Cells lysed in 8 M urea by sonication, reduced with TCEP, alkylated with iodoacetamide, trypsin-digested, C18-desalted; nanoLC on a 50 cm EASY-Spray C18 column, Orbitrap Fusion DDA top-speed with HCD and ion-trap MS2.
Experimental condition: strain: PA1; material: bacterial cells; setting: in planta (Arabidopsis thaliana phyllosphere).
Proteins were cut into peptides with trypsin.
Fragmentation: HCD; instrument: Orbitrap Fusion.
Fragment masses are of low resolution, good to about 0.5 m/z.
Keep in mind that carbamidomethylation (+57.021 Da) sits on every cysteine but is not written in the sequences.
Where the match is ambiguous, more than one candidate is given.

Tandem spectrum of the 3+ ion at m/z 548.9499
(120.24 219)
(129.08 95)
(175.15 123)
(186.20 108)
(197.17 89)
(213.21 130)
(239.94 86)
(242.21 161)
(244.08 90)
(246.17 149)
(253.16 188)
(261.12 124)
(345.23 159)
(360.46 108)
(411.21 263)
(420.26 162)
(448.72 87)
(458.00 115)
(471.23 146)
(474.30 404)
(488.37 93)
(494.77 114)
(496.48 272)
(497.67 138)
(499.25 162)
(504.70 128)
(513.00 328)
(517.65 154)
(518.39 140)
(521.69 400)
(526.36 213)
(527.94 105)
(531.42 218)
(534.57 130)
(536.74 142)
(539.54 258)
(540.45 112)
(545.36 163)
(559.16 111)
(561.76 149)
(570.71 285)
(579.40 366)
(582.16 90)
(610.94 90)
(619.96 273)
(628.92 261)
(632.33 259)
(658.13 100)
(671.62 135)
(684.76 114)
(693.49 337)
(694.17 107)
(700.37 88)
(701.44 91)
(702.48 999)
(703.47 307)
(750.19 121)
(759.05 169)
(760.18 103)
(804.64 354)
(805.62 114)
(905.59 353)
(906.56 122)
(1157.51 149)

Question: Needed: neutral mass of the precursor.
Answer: Using (m/z − 1.00728) × 3, the mass is 1643.828 Da.

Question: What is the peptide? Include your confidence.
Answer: GAIFVDHTTASAEVAR
Match confidence: very strong, 99%

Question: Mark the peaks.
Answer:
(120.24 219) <imm. F>
(129.08 95) <b2>
(175.15 123) <y1>
(186.20 108) <?>
(197.17 89) <?>
(213.21 130) <?>
(239.94 86) <?>
(242.21 161) <b3>
(244.08 90) <?>
(246.17 149) <y2>
(253.16 188) <?>
(261.12 124) <?>
(345.23 159) <y3>
(360.46 108) <?>
(411.21 263) <?>
(420.26 162) <?>
(448.72 87) <?>
(458.00 115) <?>
(471.23 146) <?>
(474.30 404) <y4>
(488.37 93) <b5>
(494.77 114) <?>
(496.48 272) <?>
(497.67 138) <?>
(499.25 162) <?>
(504.70 128) <?>
(513.00 328) <y10-H2O++>
(517.65 154) <?>
(518.39 140) <?>
(521.69 400) <y10++>
(526.36 213) <?>
(527.94 105) <?>
(531.42 218) <?>
(534.57 130) <?>
(536.74 142) <?>
(539.54 258) <?>
(540.45 112) <?>
(545.36 163) <y5>
(559.16 111) <?>
(561.76 149) <?>
(570.71 285) <?>
(579.40 366) <y11++>
(582.16 90) <?>
(610.94 90) <?>
(619.96 273) <?>
(628.92 261) <y12++>
(632.33 259) <y6>
(658.13 100) <?>
(671.62 135) <?>
(684.76 114) <?>
(693.49 337) <y13-H2O++>
(694.17 107) <?>
(700.37 88) <b14++>
(701.44 91) <?>
(702.48 999) <y13++>
(703.47 307) <y7>
(750.19 121) <?>
(759.05 169) <y14++>
(760.18 103) <?>
(804.64 354) <y8>
(805.62 114) <y8 13C>
(905.59 353) <y9>
(906.56 122) <y9 13C>
(1157.51 149) <y11>